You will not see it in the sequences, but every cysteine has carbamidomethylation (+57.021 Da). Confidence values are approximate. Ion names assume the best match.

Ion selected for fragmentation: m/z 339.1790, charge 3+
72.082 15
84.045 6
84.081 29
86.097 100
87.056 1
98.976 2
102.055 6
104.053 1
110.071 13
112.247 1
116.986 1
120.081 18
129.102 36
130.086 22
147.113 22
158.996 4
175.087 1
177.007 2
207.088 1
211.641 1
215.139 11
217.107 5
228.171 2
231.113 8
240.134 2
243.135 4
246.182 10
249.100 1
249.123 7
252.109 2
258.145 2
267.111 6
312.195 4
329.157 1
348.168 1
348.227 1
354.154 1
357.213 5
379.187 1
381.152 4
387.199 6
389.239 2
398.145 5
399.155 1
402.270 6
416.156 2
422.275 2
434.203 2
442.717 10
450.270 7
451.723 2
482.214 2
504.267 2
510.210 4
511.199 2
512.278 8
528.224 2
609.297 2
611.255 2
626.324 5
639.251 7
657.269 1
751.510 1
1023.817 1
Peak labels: {"y1": 147.11, "y2": 246.18, "y4": 512.28, "y5": 626.32, "y6(2+)": 387.20, "y7(2+)": 451.72, "b2": 243.14, "y1-H2O": 129.10, "y1-NH3": 130.09, "y2-H2O": 228.17, "y3-H2O": 357.21, "y5-NH3": 609.30, "y7-H2O(2+)": 442.72, "a2": 215.14, "int HE-H2O": 249.10, "int NH": 252.11, "int HE": 267.11, "int NHE": 381.15, "int EFNH": 528.22, "imm. V": 72.08, "imm. E-H2O": 84.05, "imm. K-NH3": 84.08, "imm. L/I": 86.10, "imm. N": 87.06, "imm. E": 102.06, "imm. H": 110.07, "imm. F": 120.08}
Assignment: IEFNHEVK (prob. 0.99)
Formula: C46H70N12O14 | Calculated monoisotopic mass: 1014.5134 Da | Intensity explained: 78% | Bonds covered: 6 of 7 | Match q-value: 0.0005 | Observed mass: 1014.515 Da

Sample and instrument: Conditions of this sample: organism: Helicobacter pylori. Proteins were cut into peptides with trypsin.